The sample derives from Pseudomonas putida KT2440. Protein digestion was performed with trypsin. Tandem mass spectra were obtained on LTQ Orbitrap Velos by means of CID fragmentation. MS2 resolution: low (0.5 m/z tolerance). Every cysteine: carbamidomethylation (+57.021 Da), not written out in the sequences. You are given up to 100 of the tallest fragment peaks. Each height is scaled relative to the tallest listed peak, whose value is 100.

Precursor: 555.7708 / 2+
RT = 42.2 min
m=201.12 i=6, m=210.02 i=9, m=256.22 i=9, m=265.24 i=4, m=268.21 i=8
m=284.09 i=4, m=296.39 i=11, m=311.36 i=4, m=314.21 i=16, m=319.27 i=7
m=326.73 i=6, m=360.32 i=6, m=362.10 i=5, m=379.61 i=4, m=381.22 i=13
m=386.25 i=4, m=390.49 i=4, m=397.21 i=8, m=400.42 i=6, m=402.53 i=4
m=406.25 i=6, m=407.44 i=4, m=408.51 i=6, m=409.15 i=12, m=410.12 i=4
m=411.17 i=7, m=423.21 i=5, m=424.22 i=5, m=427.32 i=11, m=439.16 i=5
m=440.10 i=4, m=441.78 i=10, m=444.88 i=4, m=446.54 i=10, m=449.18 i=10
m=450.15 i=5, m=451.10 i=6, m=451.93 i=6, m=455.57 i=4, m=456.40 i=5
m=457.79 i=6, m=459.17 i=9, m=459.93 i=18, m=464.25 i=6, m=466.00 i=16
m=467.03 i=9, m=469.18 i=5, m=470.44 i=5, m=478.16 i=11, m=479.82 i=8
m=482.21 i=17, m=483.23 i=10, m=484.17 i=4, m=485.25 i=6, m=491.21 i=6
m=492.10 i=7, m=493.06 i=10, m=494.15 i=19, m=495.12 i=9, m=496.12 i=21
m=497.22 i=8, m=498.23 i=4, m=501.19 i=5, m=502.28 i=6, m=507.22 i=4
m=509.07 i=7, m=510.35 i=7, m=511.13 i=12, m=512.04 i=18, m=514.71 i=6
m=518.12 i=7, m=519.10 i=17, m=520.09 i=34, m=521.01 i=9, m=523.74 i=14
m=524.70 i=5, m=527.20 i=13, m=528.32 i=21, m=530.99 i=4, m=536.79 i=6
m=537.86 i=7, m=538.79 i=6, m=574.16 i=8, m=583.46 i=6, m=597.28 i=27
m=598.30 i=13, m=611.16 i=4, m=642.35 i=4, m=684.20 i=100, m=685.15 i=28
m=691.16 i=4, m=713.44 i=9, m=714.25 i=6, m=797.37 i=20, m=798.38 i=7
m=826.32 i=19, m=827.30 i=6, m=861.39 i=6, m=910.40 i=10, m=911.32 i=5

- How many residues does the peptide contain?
  Number of residues: 10.

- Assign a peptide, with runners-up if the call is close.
  * EALLSDYSGR (confidence 0.99)

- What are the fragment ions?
  y3+ +SGR = 319.27, y4+ +Y = 482.21, y5+ +D = 597.28, y6+ +S = 684.20, y7+ +L = 797.37, y8+ +L = 910.40, b2+ +EA = 201.12, b3+ +L = 314.21, b4+ +L = 427.32, y4-H2O+ = 464.25, b4-H2O+ = 409.15, b8-H2O+ = 861.39, b4-H2O+ iso1 = 410.12, y5+ iso1 = 598.30, y6+ iso1 = 685.15, y7+ iso1 = 798.38, y8+ iso1 = 911.32

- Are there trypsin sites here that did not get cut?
  The peptide contains none.